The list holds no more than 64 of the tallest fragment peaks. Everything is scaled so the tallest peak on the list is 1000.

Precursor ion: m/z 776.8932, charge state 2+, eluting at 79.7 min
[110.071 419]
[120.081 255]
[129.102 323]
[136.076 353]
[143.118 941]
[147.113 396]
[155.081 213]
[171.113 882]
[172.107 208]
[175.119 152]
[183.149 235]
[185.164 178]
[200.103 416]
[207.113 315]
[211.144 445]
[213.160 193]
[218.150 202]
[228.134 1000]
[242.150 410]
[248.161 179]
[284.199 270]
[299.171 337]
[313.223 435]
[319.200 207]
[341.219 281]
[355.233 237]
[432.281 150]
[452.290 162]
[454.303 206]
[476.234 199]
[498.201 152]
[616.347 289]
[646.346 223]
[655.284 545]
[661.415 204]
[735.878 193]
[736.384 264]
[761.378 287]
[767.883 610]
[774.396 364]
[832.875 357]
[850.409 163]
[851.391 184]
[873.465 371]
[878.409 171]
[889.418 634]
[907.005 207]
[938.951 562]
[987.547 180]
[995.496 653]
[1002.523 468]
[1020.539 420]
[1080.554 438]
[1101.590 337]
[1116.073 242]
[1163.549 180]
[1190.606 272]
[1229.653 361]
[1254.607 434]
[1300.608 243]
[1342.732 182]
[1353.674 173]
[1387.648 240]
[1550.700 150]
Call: QAVSM(ox)FVQAVEEAK
Reliability: 0.99
Mods: oxidation on M5
Molecular formula: C67H109N17O23S
Monoisotopic mass: 1551.7603 Da
Intensity explained: 30%
Bond coverage: 9 of 13
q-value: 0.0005
Protein match: Alpha-aminoadipic semialdehyde dehydrogenase (Aldh7a1, Q64057)
Taxon: Rattus norvegicus
Precursor neutral mass: 1551.772 Da
Order taken from the database: Q1-A2, S4-M5, A9-V10
Assignments:
120.081: imm(F)
129.102: y1-H2O+
147.113: y1+
172.107: a2+
200.103: b2+
218.150: y2+
299.171: b3+
476.234: y4+
646.346: y6+
767.883: prec-H2O++
774.396: y7+
873.465: y8+
889.418: b8-H2O+
1002.523: y9-H2O+
1020.539: y9+
1190.606: y11-CH4SO+
1254.607: y11+
1353.674: y12+

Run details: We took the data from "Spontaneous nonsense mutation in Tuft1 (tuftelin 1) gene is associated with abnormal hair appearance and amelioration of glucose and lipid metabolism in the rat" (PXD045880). Derived from Rattus norvegicus. The study asks how a spontaneous nonsense mutation in the Tuft1 gene, found in the BXH6 recombinant inbred rat strain, affects glucose and lipid metabolism. Liver proteomes of four wild-type and four Tuft1 mutant BXH6 rats were compared by label-free DDA proteomics. Experimental condition: strain: BXH6 recombinant inbred; material: liver; genotype: Tuft1 nonsense mutant. Proteolysis was carried out with trypsin. The fragmentation method was HCD, and the measurements were made on Orbitrap Exploris 480.